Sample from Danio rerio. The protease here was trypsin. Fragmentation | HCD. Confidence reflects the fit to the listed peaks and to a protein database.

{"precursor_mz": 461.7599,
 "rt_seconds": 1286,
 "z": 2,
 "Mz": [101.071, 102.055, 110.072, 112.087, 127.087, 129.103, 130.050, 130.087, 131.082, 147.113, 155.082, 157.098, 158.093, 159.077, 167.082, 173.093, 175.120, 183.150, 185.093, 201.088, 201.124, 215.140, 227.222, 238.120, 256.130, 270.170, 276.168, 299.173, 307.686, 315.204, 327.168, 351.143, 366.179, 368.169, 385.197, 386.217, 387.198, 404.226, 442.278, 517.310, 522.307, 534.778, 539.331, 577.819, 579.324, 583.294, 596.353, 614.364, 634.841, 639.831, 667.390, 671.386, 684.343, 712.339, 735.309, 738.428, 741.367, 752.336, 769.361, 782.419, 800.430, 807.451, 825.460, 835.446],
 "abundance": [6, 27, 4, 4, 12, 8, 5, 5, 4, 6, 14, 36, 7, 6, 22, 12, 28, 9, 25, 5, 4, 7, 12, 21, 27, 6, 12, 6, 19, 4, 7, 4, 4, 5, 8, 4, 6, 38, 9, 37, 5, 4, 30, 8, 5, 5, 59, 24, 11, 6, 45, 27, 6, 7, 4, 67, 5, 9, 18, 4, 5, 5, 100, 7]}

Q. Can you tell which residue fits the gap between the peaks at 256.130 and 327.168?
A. Gap of 71.038 observed, consistent with residue mass 71.037 for alanine (A).

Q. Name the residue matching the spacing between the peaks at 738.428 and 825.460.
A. Observed difference: 87.032. Matching residue: serine (S). Residue mass: 87.032.

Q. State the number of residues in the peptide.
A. 10 residues in total.

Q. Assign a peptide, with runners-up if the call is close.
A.
1) PSAAGPPVAR: 0.99

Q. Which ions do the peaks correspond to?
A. y9+ = 825.46, y8+ = 738.43, y6+ = 596.35, y7+ = 667.39, y9-H2O++ = 404.23, a2+ = 157.10, y5+ = 539.33, y1+ = 175.12, b3+ = 256.13, b2+ = 185.09, b2-H2O+ = 167.08, b3-H2O+ = 238.12, internal GP = 155.08, internal GP-CO = 127.09, y4+ = 442.28, b4+ = 327.17, y1-NH3+ = 158.09, y5++ = 270.17, a4+ = 299.17, internal SA = 159.08, y5-NH3+ = 522.31, y9-H2O+ = 807.45, y6-NH3+ = 579.32, Imm-R-NH3 = 112.09, internal SA-CO = 131.08, b5-H2O+ = 366.18

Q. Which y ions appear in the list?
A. y1, y4, y5, y6, y7, y8 and y9.

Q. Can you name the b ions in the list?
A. b2, b3 and b4.

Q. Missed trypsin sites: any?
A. Missed sites: 0.

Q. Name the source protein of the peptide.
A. Insulin-like growth factor 2 mRNA-binding protein 3 (igf2bp3, Q9PW80), residues 571 to 580.